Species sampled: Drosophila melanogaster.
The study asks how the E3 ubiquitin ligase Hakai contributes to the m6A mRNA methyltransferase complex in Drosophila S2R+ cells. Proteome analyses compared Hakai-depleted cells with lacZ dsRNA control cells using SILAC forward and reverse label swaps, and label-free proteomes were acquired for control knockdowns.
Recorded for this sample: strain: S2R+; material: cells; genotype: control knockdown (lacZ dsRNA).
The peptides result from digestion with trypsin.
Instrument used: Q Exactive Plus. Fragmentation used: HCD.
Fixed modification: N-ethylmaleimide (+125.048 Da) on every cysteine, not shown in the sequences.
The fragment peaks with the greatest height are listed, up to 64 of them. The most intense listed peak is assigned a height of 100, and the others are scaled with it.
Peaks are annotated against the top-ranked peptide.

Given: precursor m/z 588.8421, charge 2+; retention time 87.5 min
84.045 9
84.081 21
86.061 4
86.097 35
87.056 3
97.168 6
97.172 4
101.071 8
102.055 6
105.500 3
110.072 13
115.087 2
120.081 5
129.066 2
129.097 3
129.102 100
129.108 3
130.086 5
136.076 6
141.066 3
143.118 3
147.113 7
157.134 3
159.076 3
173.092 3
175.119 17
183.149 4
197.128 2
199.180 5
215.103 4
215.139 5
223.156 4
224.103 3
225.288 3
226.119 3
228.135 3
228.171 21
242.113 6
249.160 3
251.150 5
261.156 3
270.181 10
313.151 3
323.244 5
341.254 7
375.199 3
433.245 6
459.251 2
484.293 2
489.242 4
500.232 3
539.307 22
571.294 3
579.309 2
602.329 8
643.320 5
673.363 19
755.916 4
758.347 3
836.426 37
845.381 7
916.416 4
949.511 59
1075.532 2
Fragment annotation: 175.119 is y1 +R, 375.199 is y3 +AE, 489.242 is y4 +N, 602.329 is y5 +L, 673.363 is y6 +A, 836.426 is y7 +Y, 949.511 is y8 +L, 539.307 is y9++ +K, 228.171 is b2 +VK, 341.254 is b3 +L, 323.244 is b3-H2O, 228.135 is int(LN), 84.045 is Imm-E-H2O, 84.081 is Imm-K-NH3, 86.097 is Imm-L/I, 87.056 is Imm-N, 102.055 is Imm-E, 136.076 is Imm-Y
Proposed sequence: VKLYALNAER (firm)
Mods: none | Matched intensity: 50% | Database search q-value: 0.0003 | From protein: Serine/threonine-protein phosphatase 4 regulatory subunit 3 (flfl, Q9VFS5) | Taxon: Drosophila melanogaster | Order not shown by the fragments: A8-E9